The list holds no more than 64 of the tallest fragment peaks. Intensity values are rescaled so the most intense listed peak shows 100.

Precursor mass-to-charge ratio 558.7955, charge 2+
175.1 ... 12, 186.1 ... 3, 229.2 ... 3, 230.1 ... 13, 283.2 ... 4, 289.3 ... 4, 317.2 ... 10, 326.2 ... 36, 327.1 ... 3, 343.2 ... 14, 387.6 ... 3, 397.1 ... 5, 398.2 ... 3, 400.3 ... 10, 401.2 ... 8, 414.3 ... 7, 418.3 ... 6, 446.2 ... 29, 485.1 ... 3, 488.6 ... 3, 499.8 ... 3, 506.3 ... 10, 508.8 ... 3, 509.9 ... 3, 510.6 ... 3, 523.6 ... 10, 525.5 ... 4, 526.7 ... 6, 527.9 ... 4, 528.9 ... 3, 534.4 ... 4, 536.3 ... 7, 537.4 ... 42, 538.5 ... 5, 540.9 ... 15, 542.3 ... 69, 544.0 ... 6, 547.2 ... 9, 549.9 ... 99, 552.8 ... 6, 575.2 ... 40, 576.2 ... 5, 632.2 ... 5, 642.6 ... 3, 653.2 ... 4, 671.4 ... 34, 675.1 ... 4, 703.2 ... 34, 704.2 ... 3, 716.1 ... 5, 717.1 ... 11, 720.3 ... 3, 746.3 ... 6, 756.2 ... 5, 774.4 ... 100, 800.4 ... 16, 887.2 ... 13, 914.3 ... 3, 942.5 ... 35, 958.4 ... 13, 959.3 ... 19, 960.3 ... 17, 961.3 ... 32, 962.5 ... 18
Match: [TMT6plex]-SEEGAAPAR (confidence 99%)
Calculated monoisotopic mass: 1115.5774 Da
Intensity explained: 63%
Cleavages seen: 7 of 8
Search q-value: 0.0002
Source protein: Tyrosine-protein kinase ABL2 (Abl2, Q4JIM5)
Precursor neutral mass: 1115.576 Da
Order not fixed by the main ion series: P7-A8
Assigned peaks: 175.1 is y1 +R | 343.2 is y3 +PA | 414.3 is y4 +A | 542.3 is y6 +GA | 671.4 is y7 +E | 800.4 is y8 +E | 317.2 is b1 +[TMT6plex]-S | 446.2 is b2 +E | 575.2 is b3 +E | 632.2 is b4 +G | 703.2 is b5 +A | 774.4 is b6 +A | 942.5 is b8 +PA | 229.2 is y2-NH3 | 326.2 is y3-NH3 | 397.1 is y4-NH3 | 653.2 is y7-H2O | 289.3 is a1 | 418.3 is a2 | 547.2 is a3 | 549.9 is prec-H2O^2+ | 576.2 is b3 iso1 | 704.2 is b5 iso1

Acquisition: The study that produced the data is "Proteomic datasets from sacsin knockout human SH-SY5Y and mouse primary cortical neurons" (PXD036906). organism=Mus musculus. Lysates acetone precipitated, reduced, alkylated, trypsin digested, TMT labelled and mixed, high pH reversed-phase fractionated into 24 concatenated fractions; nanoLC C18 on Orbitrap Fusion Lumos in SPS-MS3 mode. Digestion: trypsin. Precursors were fragmented using CID. Fragments were measured at unit resolution, so match them within 0.5 m/z.